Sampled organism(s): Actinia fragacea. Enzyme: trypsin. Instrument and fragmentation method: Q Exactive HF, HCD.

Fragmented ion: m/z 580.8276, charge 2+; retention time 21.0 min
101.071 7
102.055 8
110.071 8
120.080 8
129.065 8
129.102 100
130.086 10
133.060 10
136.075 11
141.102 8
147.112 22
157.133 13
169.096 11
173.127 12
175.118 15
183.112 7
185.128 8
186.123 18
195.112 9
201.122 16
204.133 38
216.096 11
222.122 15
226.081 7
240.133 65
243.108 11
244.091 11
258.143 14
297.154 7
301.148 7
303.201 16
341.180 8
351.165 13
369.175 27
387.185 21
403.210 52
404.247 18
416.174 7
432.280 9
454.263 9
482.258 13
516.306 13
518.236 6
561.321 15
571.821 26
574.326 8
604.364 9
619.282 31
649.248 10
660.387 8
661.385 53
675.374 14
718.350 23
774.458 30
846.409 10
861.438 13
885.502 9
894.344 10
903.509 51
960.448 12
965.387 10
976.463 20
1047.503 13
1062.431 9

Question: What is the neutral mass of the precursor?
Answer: It is 1159.641 Da, since (m/z − 1.00728) × 2 gives that value.

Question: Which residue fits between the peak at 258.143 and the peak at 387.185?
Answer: Spacing 129.042 -> glutamate (E), residue mass 129.043.

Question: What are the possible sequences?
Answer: EKELGSLTVGK
Estimated confidence: 99%

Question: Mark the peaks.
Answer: 129.10 is y1-H2O; 240.13 is b2-H2O; 661.39 is y7; 903.51 is y9; 204.13 is y2; 369.18 is b3-H2O; 571.82 is precursor-H2O++; 147.11 is y1; 387.19 is b3; 404.25 is y4; 186.12 is y2-H2O; 303.20 is y3; 201.12 is int. SL; 258.14 is b2; 516.31 is y10++; 482.26 is b4-H2O; 173.13 is int. SL-CO; 130.09 is y1-NH3; 604.36 is y6; 885.50 is y9-H2O; 102.06 is a1; 183.11 is int. SL-H2O

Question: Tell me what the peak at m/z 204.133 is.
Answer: The peak at m/z 204.133 belongs to y2, i.e. the last 2 residues (GK), charge 1+.

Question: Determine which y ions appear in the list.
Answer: y1, y2, y3, y4, y6, y7, y9 and y10.

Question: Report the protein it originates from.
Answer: Protein LONG AFTER FAR-RED 3-like (LOC116297301, A0A6P8I8H4, Actinia tenebrosa), residues 553 to 563 (other genes whose proteins hold it: 1).